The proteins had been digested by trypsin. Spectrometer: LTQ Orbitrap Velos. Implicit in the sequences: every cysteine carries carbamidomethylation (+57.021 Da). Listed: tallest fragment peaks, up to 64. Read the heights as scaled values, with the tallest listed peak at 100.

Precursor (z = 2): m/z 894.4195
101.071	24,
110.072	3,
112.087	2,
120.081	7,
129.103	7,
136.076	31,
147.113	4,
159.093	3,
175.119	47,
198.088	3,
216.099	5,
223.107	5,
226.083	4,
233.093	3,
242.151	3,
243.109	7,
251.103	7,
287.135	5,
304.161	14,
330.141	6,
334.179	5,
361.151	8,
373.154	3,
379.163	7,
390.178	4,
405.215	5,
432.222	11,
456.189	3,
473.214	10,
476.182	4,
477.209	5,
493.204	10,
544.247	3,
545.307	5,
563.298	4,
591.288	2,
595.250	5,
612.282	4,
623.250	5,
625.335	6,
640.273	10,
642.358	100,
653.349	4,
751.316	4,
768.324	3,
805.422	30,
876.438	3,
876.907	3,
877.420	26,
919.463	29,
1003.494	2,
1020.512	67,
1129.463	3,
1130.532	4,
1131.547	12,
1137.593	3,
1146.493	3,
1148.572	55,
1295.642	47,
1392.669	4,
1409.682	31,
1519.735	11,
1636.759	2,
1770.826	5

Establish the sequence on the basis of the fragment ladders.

Neutral precursor mass: 1786.824 Da, from m/z 894.4195 at charge 2+.

Reading from the C-terminal end, the y series starts at water plus a proton (19.018):
y1 175.119: +156.101 = R
y2 304.161: +129.042 = E
y3 432.222: +128.061 = Q
y4 545.307: +113.085 = L/I
y5 642.358: +97.051 = P
y6 805.422: +163.064 = Y
y7 919.463: +114.041 = N
y8 1020.512: +101.049 = T
y9 1148.572: +128.060 = Q
y10 1295.642: +147.070 = F
y11 1409.682: +114.040 = N
Step from the final y ion to the whole peptide (MH+): 378.15 = a gap, not read here

b series from the N-terminal end, starting value H+ (1.007):
b2 251.103: +250.096 = a gap (could be S + Y, in either order)
b3 379.163: +128.060 = Q
b4 493.204: +114.041 = N
b5 640.273: +147.069 = F
b? 1146.493: +506.220 = a gap, not read here

That gives {250.096}QNFQTNYPLQER; these steps do not settle the rest. L is written for L/I.

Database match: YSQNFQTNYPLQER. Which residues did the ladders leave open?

YS accounts for the 250.096 gap (calc. 250.095).
Calculated mass 1786.827 Da; observed 1786.824 Da.

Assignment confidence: 99%
Labelled peaks: 642.358 = y5; 1020.512 = y8; 1148.572 = y9; 175.119 = y1; 1295.642 = y10; 136.076 = immonium Y; 1409.682 = y11; 805.422 = y6; 919.463 = y7; 101.071 = immonium Q; 304.161 = y2; 1131.547 = y9-17; 1519.735 = y12-18; 432.222 = y3; 493.204 = b4; 640.273 = b5; 361.151 = b3-18; 120.081 = immonium F; 243.109 = internal QN; 379.163 = b3; 251.103 = b2; 330.141 = internal SQN; 625.335 = y5-17; 623.250 = b5-17; 287.135 = y2-17; 216.099 = internal SQ; 477.209 = internal SQNF; 545.307 = y4; 223.107 = a2; 612.282 = a5; 476.182 = b4-17; 390.178 = internal QNF; 198.088 = internal SQ-18; 233.093 = b2-18; 242.151 = internal LQ; 1146.493 = b9; 1129.463 = b9-17; 112.087 = immonium R-17; 1003.494 = y8-17